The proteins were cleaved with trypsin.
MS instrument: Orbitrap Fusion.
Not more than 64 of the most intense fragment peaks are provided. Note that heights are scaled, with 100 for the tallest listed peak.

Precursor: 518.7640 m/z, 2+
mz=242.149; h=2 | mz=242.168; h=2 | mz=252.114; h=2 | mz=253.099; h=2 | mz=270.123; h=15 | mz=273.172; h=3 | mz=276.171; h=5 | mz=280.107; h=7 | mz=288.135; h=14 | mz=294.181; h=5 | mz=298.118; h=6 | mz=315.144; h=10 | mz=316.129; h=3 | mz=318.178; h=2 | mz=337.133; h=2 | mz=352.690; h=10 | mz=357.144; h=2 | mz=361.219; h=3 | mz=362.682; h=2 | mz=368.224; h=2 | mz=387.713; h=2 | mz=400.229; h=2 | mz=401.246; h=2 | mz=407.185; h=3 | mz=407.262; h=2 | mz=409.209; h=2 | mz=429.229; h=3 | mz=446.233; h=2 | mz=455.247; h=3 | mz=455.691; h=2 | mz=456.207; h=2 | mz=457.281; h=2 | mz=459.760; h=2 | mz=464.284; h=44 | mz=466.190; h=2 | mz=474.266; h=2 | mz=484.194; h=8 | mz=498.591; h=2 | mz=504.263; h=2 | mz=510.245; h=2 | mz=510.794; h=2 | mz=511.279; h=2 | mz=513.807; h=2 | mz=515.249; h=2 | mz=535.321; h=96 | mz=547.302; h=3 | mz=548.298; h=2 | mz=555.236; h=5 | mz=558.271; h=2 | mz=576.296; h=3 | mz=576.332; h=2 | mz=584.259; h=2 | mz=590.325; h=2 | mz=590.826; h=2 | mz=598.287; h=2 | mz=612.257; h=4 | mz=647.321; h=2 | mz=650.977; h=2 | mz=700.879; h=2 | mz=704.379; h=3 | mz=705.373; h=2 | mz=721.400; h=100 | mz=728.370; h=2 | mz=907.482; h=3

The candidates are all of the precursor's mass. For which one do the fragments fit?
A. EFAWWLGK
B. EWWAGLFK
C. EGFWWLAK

B (EWWAGLFK). Matched ions (b and y): 1 for A, 7 for B and 1 for C.

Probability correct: 99%
What each peak is:
721.400,y6
535.321,y5
464.284,y4
288.135,a2
352.690,y6-NH3++
315.144,int(WAG)
484.194,b3-H2O
298.118,b2-H2O
294.181,y2
276.171,y2-H2O
555.236,b4-H2O
612.257,b5-H2O
907.482,y7
704.379,y6-NH3
316.129,b2
510.245,precursor-NH3++
407.262,y3
318.178,int(GLF)
242.149,int(AGL)